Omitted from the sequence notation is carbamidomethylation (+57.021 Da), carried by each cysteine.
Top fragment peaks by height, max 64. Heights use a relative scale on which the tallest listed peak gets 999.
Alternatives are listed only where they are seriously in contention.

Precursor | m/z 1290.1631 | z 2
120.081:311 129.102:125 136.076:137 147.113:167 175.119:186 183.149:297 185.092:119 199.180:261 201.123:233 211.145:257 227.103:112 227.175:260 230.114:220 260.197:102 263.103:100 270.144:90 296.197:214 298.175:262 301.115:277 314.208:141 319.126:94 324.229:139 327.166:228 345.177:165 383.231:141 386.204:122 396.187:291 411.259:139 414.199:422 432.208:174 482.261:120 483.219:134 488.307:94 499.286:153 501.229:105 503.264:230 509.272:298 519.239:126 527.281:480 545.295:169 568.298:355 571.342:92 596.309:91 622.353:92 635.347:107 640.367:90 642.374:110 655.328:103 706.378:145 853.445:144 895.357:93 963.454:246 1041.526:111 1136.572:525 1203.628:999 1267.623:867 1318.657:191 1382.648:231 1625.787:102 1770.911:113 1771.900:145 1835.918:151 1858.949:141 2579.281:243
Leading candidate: LLSSGSISPILEDPESTFAM(ox)DILK
Estimated confidence: 99%
Calculated mass: 2578.3088 Da; Intensity explained: 52%
Assigned peaks:
120.081 311 imm. F
129.102 125 y1-H2O
136.076 137 none
147.113 167 y1
175.119 186 none
183.149 297 none
185.092 119 none
199.180 261 a2
201.123 233 none
211.145 257 none
227.103 112 none
227.175 260 b2
230.114 220 none
260.197 102 y2
263.103 100 none
270.144 90 none
296.197 214 b3-H2O
298.175 262 internal ISP
301.115 277 none
314.208 141 b3
319.126 94 internal SSGS
324.229 139 internal PIL
327.166 228 none
345.177 165 internal LSSG
383.231 141 b4-H2O
386.204 122 none
396.187 291 none
411.259 139 internal ISPI
414.199 422 none
432.208 174 none
482.261 120 none
483.219 134 none
488.307 94 y4
499.286 153 none
501.229 105 none
503.264 230 none
509.272 298 none
519.239 126 none
527.281 480 b6-H2O
545.295 169 b6
568.298 355 internal PILED
571.342 92 y5-CH4SO
596.309 91 none
622.353 92 none
635.347 107 y5
640.367 90 b7-H2O
642.374 110 none
655.328 103 none
706.378 145 y6
853.445 144 y7
895.357 93 none
963.454 246 none
1041.526 111 y9
1136.572 525 none
1203.628 999 y11-CH4SO
1267.623 867 y11
1318.657 191 y12-CH4SO
1382.648 231 y12
1625.787 102 none
1770.911 113 y16-CH4SO
1771.900 145 y16-CH4SO isotope
1835.918 151 none
1858.949 141 none
2579.281 243 none

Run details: Species in the dataset: Spodoptera frugiperda and Trichoplusia ni. The proteins had been digested by trypsin. Fragment peaks have been charge-reduced to 1+ wherever their charge could be determined.